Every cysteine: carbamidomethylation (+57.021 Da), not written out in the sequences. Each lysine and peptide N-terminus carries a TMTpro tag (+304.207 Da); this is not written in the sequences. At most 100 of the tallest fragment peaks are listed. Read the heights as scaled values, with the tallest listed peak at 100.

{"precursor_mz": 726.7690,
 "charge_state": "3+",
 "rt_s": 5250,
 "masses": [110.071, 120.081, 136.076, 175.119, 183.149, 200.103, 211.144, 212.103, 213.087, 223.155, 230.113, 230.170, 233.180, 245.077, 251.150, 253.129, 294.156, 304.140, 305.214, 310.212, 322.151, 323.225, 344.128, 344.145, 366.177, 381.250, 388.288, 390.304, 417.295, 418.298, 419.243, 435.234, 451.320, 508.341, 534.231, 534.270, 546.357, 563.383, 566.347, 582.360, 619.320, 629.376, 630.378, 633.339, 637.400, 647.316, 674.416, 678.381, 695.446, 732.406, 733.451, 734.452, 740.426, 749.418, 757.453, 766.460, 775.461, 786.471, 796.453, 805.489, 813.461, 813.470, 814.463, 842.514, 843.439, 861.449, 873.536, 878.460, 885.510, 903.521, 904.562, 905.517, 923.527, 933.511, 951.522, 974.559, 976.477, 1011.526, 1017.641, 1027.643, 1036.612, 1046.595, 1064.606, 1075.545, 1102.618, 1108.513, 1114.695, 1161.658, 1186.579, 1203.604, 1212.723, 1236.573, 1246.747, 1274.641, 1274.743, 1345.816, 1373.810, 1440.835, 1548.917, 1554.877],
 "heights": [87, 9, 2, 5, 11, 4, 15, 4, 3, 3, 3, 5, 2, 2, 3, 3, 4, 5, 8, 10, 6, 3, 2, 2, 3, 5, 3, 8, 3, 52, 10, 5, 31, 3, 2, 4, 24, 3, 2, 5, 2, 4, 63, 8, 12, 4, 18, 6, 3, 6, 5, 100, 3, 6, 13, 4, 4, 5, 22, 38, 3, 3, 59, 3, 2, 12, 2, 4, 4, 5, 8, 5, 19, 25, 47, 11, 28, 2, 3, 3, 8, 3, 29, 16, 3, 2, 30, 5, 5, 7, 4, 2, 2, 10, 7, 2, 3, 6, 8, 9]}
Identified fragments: 451.320 -> y1 +K, 637.400 -> y2 +W, 734.452 -> y3 +P, 805.489 -> y4 +A, 904.562 -> y5 +V, 1017.641 -> y6 +L, 1114.695 -> y7 +P, 1548.917 -> y11, 418.298 -> b1 +I, 630.378 -> b3 +PD, 814.463 -> b5 +PS, 951.522 -> b6 +H, 1064.606 -> b7 +L, 1161.658 -> b8 +P, 1274.743 -> b9 +L, 1373.810 -> b10 +V, 796.453 -> b5-H2O, 933.511 -> b6-H2O, 1046.595 -> b7-H2O, 390.304 -> a1, 786.471 -> a5, 923.527 -> a6, 1036.612 -> a7, 1246.747 -> a9, 1345.816 -> a10, 183.149 -> internal LP-CO, 211.144 -> internal LP, 213.087 -> internal PD, 223.155 -> internal HL-CO, 251.150 -> internal HL, 304.140 -> internal PSH-H2O, 310.212 -> internal PLV, 322.151 -> internal PSH, 381.250 -> internal PLVA, 435.234 -> internal PSHL, 534.231 -> internal PDPSH, 647.316 -> internal PDPSHL, 110.071 -> imm H, 305.214 -> tag ion
Rank 1: IPDPSHLPLVAPWK (99%)
Formula: C92[13C]14H166N20[15N]4O24; Intensity explained: 69%; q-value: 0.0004; Taxon: Rattus norvegicus; Observed mass: 2177.285 Da

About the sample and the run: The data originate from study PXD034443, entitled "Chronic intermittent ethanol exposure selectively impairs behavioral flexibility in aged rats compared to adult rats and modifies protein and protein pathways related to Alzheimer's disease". organism=Rattus norvegicus. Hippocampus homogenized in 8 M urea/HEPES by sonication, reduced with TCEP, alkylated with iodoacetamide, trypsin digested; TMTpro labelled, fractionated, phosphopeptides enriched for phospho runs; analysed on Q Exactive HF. Recorded for this sample: material: hippocampus; time: young adult (8 weeks old at start); tmt mix: ethanol gavage and water gavage rats; fraction: 19. Protease for the digest: trypsin. The instrument in this experiment was Q Exactive HF.